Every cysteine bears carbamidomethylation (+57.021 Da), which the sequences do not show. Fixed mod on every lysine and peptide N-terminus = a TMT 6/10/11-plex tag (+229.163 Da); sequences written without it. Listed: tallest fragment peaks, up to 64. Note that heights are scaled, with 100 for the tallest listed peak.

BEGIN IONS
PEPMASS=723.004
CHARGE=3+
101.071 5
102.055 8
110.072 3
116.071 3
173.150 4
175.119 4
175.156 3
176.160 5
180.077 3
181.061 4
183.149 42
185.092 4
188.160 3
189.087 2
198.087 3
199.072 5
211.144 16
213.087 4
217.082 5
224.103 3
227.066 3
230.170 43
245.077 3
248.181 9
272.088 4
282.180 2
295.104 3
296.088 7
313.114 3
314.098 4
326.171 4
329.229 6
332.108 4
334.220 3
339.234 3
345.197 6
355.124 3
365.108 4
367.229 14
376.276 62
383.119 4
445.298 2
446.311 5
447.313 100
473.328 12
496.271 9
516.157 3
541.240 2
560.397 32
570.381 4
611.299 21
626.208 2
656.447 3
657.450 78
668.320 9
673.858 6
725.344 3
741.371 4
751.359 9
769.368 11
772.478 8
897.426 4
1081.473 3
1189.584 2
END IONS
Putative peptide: HEDGTQS[Phospho]DSEDPLAK, probability 0.90 or HEDGTQSDS[Phospho]EDPLAK, probability 0.05
The peaks do not settle the modification site.
Mods: phosphorylation on S7 | Cleavages seen: 11 of 14 | From protein: Centrosomal protein of 170 kDa protein B (CEP170B, Q9Y4F5) | Taxon: Homo sapiens | Neutral mass: 2165.990 Da | Order not shown by the fragments: S7-E10
Explained peaks (first sequence):
immonium Q	101.071
immonium E	102.055
immonium H	110.072
internal PL-CO	183.149
internal DP-CO	185.092
internal SE-CO	189.087
internal SE-H2O	199.072
internal PL	211.144
internal DP	213.087
internal SE	217.082
internal ED-H2O	227.066
whole tag	230.170
internal ED	245.077
internal PLA	282.180
internal DSE-H2O	314.098
internal DPL	326.171
y4²⁺	329.229
internal DSE	332.108
a1	339.234
b1	367.229
y1	376.276
y2	447.313
b2	496.271
b8-H3PO4²⁺	541.240
y3	560.397
b3	611.299
y4	657.450
b4	668.320
a5	741.371
b5-H2O	751.359
b5	769.368
y5	772.478
b6	897.426
b8-H3PO4	1081.473

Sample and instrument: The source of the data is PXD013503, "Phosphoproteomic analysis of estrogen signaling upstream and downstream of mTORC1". This one is from Homo sapiens. Conditions of this sample: strain: MCF-7; material: cells; mixed conditions: estrogen; estrogen plus rapamycin. Acquired on Q Exactive.